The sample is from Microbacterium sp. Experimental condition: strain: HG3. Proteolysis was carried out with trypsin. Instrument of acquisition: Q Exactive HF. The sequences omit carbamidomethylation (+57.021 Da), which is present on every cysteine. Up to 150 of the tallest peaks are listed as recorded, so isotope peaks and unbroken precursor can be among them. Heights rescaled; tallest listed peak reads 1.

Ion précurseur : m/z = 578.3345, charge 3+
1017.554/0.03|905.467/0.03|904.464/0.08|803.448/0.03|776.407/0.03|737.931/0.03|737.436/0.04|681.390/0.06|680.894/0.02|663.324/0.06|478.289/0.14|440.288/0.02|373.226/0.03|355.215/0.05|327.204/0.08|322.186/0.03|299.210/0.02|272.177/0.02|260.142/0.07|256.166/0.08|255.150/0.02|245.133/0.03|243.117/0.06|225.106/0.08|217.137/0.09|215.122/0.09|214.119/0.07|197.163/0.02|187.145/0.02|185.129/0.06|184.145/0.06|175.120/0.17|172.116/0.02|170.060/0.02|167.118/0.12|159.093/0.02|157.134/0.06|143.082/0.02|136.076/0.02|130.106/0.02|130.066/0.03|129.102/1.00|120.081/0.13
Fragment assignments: y1 +R 175.120 | y2 +F 322.186 | y3 +R 478.289 | y13^2 680.894 | y14^2 +I 737.436 | b2 +KM 260.142 | b3 +I 373.226 | y5-17 663.324 | y6-17 776.407 | y8-17 904.464 | y9-17 1017.554 | b2-17 243.117 | b3-18 355.215 | b4-17^2 214.119 | internal IAA 256.166 | internal IAAA 327.204 | immonium F 120.081 | y14^2 13C 737.931 | y8-17 13C 905.467
Best match: KMIAAALLGALSDRFR, probability 90%
Modified residues: none | Error: -0.1 ppm | Intensity explained: 39% | Cleavages seen: 5 of 15 | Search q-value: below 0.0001 | Neutral mass: 1731.982 Da